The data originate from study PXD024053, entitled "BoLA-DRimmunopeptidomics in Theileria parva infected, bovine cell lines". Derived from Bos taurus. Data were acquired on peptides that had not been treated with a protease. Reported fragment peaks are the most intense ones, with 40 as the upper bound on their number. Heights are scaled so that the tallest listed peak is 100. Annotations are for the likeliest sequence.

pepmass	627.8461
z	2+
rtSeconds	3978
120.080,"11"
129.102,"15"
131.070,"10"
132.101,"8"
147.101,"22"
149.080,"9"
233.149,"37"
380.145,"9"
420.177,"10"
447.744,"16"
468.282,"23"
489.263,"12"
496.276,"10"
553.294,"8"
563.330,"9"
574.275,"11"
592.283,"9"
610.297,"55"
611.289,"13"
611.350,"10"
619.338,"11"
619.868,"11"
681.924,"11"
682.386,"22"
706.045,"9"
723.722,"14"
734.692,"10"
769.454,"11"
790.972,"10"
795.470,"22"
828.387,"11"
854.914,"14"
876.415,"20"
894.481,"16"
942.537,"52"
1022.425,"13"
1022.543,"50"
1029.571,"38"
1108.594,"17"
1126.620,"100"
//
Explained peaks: [(120.080, "F immonium"), (132.101, "y1"), (233.149, "y2"), (447.744, "b9^2"), (553.294, "b11-18^2"), (611.350, "y5"), (682.386, "y6"), (795.470, "y7"), (894.481, "b9"), (942.537, "y8"), (1022.543, "b10"), (1029.571, "y9"), (1126.620, "y10")]
Candidates: {"AGPSFLAHLQTL": 0.99}
Mods: none; Elemental formula: C58H91N15O16; Theoretical neutral mass: 1253.6768 Da; Explained intensity: 51%; Cleavages seen: 9 of 11; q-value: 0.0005; Organism: Bos taurus; Neutral mass: 1253.678 Da; Order not shown by the fragments: A1-G2, H8-L9